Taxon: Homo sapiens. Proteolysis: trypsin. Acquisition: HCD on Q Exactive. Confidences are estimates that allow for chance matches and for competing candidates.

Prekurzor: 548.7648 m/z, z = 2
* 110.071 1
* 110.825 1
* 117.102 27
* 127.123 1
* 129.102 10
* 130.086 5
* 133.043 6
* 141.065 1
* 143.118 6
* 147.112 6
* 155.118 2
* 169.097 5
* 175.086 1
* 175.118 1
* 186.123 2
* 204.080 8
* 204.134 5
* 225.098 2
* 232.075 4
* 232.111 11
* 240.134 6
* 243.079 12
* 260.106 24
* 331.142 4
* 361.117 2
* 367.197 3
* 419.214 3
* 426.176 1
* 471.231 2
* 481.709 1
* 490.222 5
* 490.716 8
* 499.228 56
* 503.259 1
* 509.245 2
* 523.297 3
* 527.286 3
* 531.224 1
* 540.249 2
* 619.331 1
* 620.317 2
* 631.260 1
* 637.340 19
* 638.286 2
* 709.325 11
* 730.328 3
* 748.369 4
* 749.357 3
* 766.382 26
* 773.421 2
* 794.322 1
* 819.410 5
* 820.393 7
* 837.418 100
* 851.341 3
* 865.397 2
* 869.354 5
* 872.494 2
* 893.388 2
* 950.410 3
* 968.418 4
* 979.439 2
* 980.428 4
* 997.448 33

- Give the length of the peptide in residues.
  Residues: 9.

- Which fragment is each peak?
  129.102 = y1-H2O, 130.086 = y1-NH3, 133.043 = immonium C(cam), 147.112 = y1, 186.123 = y2-H2O, 204.080 = int. C[Carbamidomethyl]A-CO, 204.134 = y2, 232.075 = int. C[Carbamidomethyl]A, 232.111 = a2, 260.106 = b2, 331.142 = b3, 361.117 = int. C[Carbamidomethyl]AE, 367.197 = y3, 419.214 = y7++, 471.231 = int. AENR, 490.222 = y8-H2O++, 490.716 = y8-NH3++, 499.228 = y8++, 523.297 = y4, 540.249 = prec-NH3++, 620.317 = y5-NH3, 637.340 = y5, 730.328 = b6, 748.369 = y6-H2O, 749.357 = y6-NH3, 766.382 = y6, 819.410 = y7-H2O, 820.393 = y7-NH3, 837.418 = y7, 865.397 = a7, 893.388 = b7, 950.410 = b8, 979.439 = y8-H2O, 980.428 = y8-NH3, 997.448 = y8

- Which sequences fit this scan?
  VC[Carbamidomethyl]AENRYGK
Assignment confidence: 0.99

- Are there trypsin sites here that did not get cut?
  Yes; the enzyme missed 1, after R6.

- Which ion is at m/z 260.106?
  The signal at m/z 260.106 corresponds to b2, namely the first 2 residues (VC), charge 1+.

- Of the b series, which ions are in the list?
  b2, b3, b6, b7 and b8.